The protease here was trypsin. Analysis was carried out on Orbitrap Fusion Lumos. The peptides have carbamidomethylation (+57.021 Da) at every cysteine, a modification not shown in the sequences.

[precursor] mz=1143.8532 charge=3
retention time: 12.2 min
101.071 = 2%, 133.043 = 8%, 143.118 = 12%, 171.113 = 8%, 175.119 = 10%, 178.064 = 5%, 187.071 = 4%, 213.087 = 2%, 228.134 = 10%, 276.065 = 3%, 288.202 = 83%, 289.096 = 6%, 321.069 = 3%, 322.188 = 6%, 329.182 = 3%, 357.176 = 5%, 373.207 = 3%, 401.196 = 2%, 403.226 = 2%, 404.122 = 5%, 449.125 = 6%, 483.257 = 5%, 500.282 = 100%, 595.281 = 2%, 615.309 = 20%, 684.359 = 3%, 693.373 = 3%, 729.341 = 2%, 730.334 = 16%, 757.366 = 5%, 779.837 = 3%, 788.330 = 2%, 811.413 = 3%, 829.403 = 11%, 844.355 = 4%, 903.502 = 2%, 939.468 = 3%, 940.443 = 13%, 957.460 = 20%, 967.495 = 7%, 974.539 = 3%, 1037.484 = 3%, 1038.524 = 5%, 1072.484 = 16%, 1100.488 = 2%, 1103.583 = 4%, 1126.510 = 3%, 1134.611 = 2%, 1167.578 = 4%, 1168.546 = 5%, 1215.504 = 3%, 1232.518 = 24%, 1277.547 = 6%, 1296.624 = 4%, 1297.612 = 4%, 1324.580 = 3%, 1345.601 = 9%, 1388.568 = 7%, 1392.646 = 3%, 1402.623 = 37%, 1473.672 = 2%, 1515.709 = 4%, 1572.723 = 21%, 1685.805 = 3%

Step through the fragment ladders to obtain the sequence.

In neutral form, the 3+ precursor at m/z 1143.8532 has a mass of 3428.538 Da.

y ladder, starting at 19.018 for water plus a proton, read from the C-terminus:
y1 175.119: +156.101 = R
y2 288.202: +113.083 = L/I
y3 403.226: +115.024 = D
y4 500.282: +97.056 = P
y5 615.309: +115.027 = D
y6 730.334: +115.025 = D
y7 829.403: +99.069 = V
y8 957.460: +128.057 = Q
y9 1072.484: +115.024 = D
y10 1232.518: +160.034 = C(+57.02)
y11 1345.601: +113.083 = L/I
y12 1402.623: +57.022 = G
y13 1515.709: +113.086 = L/I
y14 1572.723: +57.014 = G
y15 1685.805: +113.082 = L/I
Last y ion to MH+: 1743.74 = a gap, left open

b ladder as read from the N-terminus, with a proton (1.007) as the base:
b2 171.113: +170.106 = a gap consistent with A + V, or G + L/I
b3 228.134: +57.021 = G
b4 357.176: +129.042 = E
b? 757.366: +400.190 = a gap, left open
b? 967.495: +210.129 = a gap consistent with L/I + P
b? 1167.578: +200.083 = a gap consistent with A + E
b? 1296.624: +129.046 = E

Joining the ladders at b 1296.624 and y 1685.805: 448.12 = a gap, left open

Reading, N- to C-terminus: {170.106}GE{400.190}{210.129}{200.083}E{448.12}LGLGLCDQVDDPDLR (unresolved stretches are given as masses). Any L could be I.

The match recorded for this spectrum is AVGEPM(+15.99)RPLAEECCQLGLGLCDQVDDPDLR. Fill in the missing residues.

AV accounts for the 170.106 gap (calc. 170.106).
PM(+15.99)R accounts for the 400.190 gap (calc. 400.189).
PL accounts for the 210.129 gap (calc. 210.137).
AE accounts for the 200.083 gap (calc. 200.080).
C(+57.02)C(+57.02)Q accounts for the 448.12 gap (calc. 448.120).
Its calculated mass is 3428.547 Da, and the precursor gives 3428.538.

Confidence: 99%
Labelled peaks: y1 at 175.119 | y2 at 288.202 | y3 at 403.226 | y4 at 500.282 | y5 at 615.309 | y6 at 730.334 | y7 at 829.403 | y8 at 957.460 | y9 at 1072.484 | y10 at 1232.518 | y11 at 1345.601 | y12 at 1402.623 | y13 at 1515.709 | y14 at 1572.723 | y15 at 1685.805 | b2 at 171.113 | b3 at 228.134 | b4 at 357.176 | b7 at 757.366 | b9 at 967.495 | b11 at 1167.578 | b12 at 1296.624 | y4-NH3 at 483.257 | y8-NH3 at 940.443 | b9-CH4SO at 903.502 | b10-CH4SO at 974.539 | b11-CH4SO at 1103.583 | b13-CH4SO at 1392.646 | a2 at 143.118 | a4 at 329.182 | internal-GE at 187.071 | internal-DP at 213.087 | internal-CD at 276.065 | internal-CQ at 289.096 | internal-CC at 321.069 | internal-PM(+15.99)R at 401.196 | internal-CDQ at 404.122 | internal-CCQ at 449.125 | immonium Q at 101.071 | immonium C(cam) at 133.043